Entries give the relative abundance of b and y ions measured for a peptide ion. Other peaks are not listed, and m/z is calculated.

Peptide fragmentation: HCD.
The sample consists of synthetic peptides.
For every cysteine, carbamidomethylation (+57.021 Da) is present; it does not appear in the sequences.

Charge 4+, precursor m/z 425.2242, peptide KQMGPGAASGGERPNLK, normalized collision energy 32
147.1128, 52 [y1]; 257.1608, 9 [b2]; 260.1969, 7 [y2]; 271.6414, 3 [b5^2+]; 300.1521, 3 [b6^2+];
367.2000, 6 [y11^3+]; 386.2072, 3 [y12^3+]; 388.2013, 6 [b3]; 407.2325, 25 [y7^2+]; 418.5581, 13 [y13^3+];
435.7432, 32 [y8^2+]; 445.2228, 51 [b4]; 479.2592, 100 [y9^2+]; 514.7778, 77 [y10^2+]; 550.2964, 16 [y11^2+];
578.8071, 43 [y12^2+]; 599.2970, 30 [b6]; 670.3341, 25 [b7]; 813.4577, 6 [y7]; 870.4792, 22 [y8];
957.5112, 19 [y9]; 1028.5483, 4 [y10]

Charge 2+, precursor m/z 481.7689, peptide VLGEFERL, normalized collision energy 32
213.1598, 9 [b2]; 270.1812, 1 [b3]; 288.2030, 4 [y2]; 417.2456, 3 [y3]; 564.3140, 13 [y4];
693.3566, 6 [y5]; 750.3781, 100 [y6]; 863.4622, 23 [y7]

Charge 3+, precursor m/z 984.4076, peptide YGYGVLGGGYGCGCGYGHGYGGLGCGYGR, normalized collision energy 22
221.0921, 4 [b2]; 384.1554, 4 [b3]; 441.1768, 9 [b4]; 452.2252, 1 [y4]; 540.2453, 19 [b5];
627.2776, 1 [y12^2+]; 653.3293, 15 [b6]; 655.7884, 3 [y13^2+]; 669.2773, 4 [y6]; 710.3508, 3 [b7];
765.8307, 2 [y15^2+]; 767.3723, 2 [b8]; 824.3937, 2 [b9]; 839.3829, 1 [y8]; 845.8461, 1 [y16^2+];
874.3568, 5 [y17^2+]; 896.4043, 5 [y9]; 918.3669, 3 [b18^2+]; 954.3721, 4 [y18^2+]; 982.8829, 18 [y19^2+];
987.4570, 3 [b10]; 1028.4093, 2 [b20^2+]; 1059.4677, 2 [y10]; 1064.4146, 7 [y20^2+]; 1092.9253, 12 [y21^2+];
1116.4891, 7 [y11]; 1121.4360, 26 [y22^2+]; 1141.9728, 2 [b23^2+]; 1149.9468, 100 [y23^2+]; 1206.4888, 79 [y24^2+];
1253.5480, 1 [y12]; 1256.0229, 8 [y25^2+]; 1284.5337, 14 [y26^2+]; 1310.5695, 2 [y13]; 1366.0654, 1 [y27^2+];
1394.5762, 2 [y28^2+]

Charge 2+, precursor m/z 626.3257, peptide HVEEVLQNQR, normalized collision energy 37
175.1190, 16 [y1]; 237.1346, 45 [b2]; 417.2205, 4 [y3]; 495.2198, 8 [b4]; 545.2791, 8 [y4];
594.2882, 4 [b5]; 658.3631, 16 [y5]; 757.4315, 19 [y6]; 886.4741, 24 [y7]; 1015.5167, 100 [y8];
1114.5851, 41 [y9]

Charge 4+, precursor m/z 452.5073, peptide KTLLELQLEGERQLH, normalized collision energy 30
156.0768, 52 [y1]; 230.1499, 3 [b2]; 269.1608, 4 [y2]; 277.1639, 1 [y4^2+]; 293.1840, 2 [b5^2+];
327.8419, 3 [y8^3+]; 343.2340, 15 [b3]; 349.7260, 2 [b6^2+]; 370.1959, 24 [y6^2+]; 370.5281, 2 [y9^3+];
397.2194, 2 [y3]; 408.2228, 2 [y10^3+]; 434.7172, 32 [y7^2+]; 456.3181, 30 [b4]; 491.2592, 100 [y8^2+];
553.3205, 3 [y4]; 555.2885, 39 [y9^2+]; 585.3607, 59 [b5]; 611.8306, 18 [y10^2+]; 676.3519, 2 [y11^2+];
682.3631, 2 [y5]; 698.4447, 15 [b6]; 739.3846, 14 [y6]; 868.4272, 11 [y7]; 981.5112, 4 [y8]

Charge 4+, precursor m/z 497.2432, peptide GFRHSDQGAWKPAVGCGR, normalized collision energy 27
293.1483, 13 [b5^2+]; 350.6617, 53 [b6^2+]; 358.6790, 100 [y7^2+]; 414.6910, 33 [b7^2+]; 422.7265, 7 [y8^2+];
443.2017, 27 [b8^2+]; 449.1925, 60 [y4]; 456.5583, 13 [b12^3+]; 478.7203, 53 [b9^2+]; 480.2373, 13 [b13^3+];
496.9053, 47 [y14^3+]; 498.2572, 27 [b4]; 513.2601, 13 [b14^3+]; 515.7662, 7 [y9^2+]; 548.2609, 47 [y5];
551.2847, 7 [y10^2+]; 571.7599, 27 [b10^2+]; 579.7955, 60 [y11^2+]; 594.6252, 7 [y16^3+]; 619.2980, 33 [y6];
635.8074, 27 [b11^2+]; 643.8248, 20 [y12^2+]; 700.3162, 20 [b6]; 701.3383, 7 [y13^2+]; 716.3508, 87 [y7];
956.4333, 20 [b9]; 1142.5126, 13 [b10]

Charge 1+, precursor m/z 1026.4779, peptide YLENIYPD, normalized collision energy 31
231.0975, 81 [y2]; 277.1547, 82 [b2]; 394.1609, 46 [y3]; 406.1973, 45 [b3]; 520.2402, 100 [b4];
633.3243, 67 [b5]; 796.3876, 14 [b6]

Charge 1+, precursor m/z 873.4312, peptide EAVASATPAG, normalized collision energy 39
147.0764, 5 [y2]; 201.0870, 100 [b2]; 244.1292, 97 [y3]; 300.1554, 52 [b3]; 345.1768, 19 [y4];
458.2245, 7 [b5]; 529.2617, 3 [b6]

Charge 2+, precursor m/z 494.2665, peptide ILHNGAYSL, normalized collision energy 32
110.0706, 20 [Imm-H]; 132.1019, 82 [y1]; 219.1339, 100 [y2]; 227.1754, 2 [b2]; 303.6715, 1 [b6^2+];
364.2343, 32 [b3]; 382.1973, 2 [y3]; 428.7192, 5 [b8^2+]; 478.2773, 11 [b4]; 535.2987, 15 [b5];
606.3358, 79 [b6]; 761.3577, 2 [y7]; 769.3992, 38 [b7]; 856.4312, 15 [b8]; 874.4418, 3 [y8]

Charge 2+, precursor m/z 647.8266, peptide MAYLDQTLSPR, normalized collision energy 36
175.1190, 8 [y1]; 203.0849, 44 [b2]; 272.1717, 21 [y2]; 359.2037, 25 [y3]; 366.1482, 34 [b3];
472.2878, 13 [y4]; 573.3355, 27 [y5]; 701.3940, 59 [y6]; 816.4210, 100 [y7]; 929.5051, 62 [y8];
1092.5684, 38 [y9]; 1163.6055, 15 [y10]

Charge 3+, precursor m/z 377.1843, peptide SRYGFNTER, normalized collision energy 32
175.1190, 90 [y1]; 244.1404, 28 [b2]; 304.1616, 32 [y2]; 405.2092, 38 [y3]; 407.2037, 11 [b3];
464.2252, 100 [b4]; 519.2521, 31 [y4]; 611.2936, 16 [b5]; 725.3365, 11 [b6]

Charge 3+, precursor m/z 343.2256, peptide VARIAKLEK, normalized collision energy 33
147.1128, 97 [y1]; 164.1106, 3 [b3^2+]; 171.1128, 6 [b2]; 256.1712, 3 [b5^2+]; 276.1554, 41 [y2];
327.2139, 52 [b3]; 376.7607, 8 [b7^2+]; 389.2395, 41 [y3]; 440.2980, 14 [b4]; 441.2820, 3 [b8^2+];
464.8005, 100 [y8^2+]; 511.3351, 20 [b5]; 517.3344, 13 [y4]; 588.3715, 10 [y5]; 639.4301, 27 [b6];
701.4556, 7 [y6]

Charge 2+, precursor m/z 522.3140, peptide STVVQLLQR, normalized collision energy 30
175.1190, 12 [y1]; 189.0870, 27 [b2]; 288.1554, 24 [b3]; 303.1775, 15 [y2]; 378.7400, 5 [y6^2+];
387.2238, 8 [b4]; 416.2616, 25 [y3]; 428.2742, 2 [y7^2+]; 515.2824, 2 [b5]; 529.3456, 38 [y4];
628.3665, 2 [b6]; 657.4042, 98 [y5]; 756.4727, 100 [y6]; 855.5411, 43 [y7]